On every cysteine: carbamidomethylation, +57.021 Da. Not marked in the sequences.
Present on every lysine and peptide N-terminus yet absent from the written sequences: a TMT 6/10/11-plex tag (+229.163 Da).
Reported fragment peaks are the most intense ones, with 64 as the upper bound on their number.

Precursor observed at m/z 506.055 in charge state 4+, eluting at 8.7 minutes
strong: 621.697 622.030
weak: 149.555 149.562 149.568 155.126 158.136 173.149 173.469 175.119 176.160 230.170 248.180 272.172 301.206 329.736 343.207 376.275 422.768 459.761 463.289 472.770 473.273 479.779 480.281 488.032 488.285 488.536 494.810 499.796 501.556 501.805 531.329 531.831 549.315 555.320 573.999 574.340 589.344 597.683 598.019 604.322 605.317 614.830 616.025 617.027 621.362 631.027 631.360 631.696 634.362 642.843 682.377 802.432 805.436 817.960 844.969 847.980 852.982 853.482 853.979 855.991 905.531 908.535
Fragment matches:
y1+	376.275
y3+	634.362
y5++	531.831
y6++	589.344
y8++	682.377
y9+++	574.340
b1+	301.206
b2++	329.736
b4++	422.768
b5++	480.281
b7+++	463.289
b9+++	549.315
parent-H2O++++	501.556
whole tag	230.170
parent-H2O++++ M+1	501.805
Interpretation: AKGEDAKEEK (confidence 0.99)
Molecular formula: C77[13C]16H157N17[15N]4O27 | Monoisotopic mass: 2020.1976 Da | Measured neutral mass: 2020.191 Da | Residues the ladder does not order: G3-E4, A6-K7

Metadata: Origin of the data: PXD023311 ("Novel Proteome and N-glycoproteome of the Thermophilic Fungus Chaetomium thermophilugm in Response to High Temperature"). Biological source: Thermochaetoides thermophila. The proteins underwent trypsin digestion. Spectra were acquired by HCD fragmentation; the instrument was Q Exactive Plus.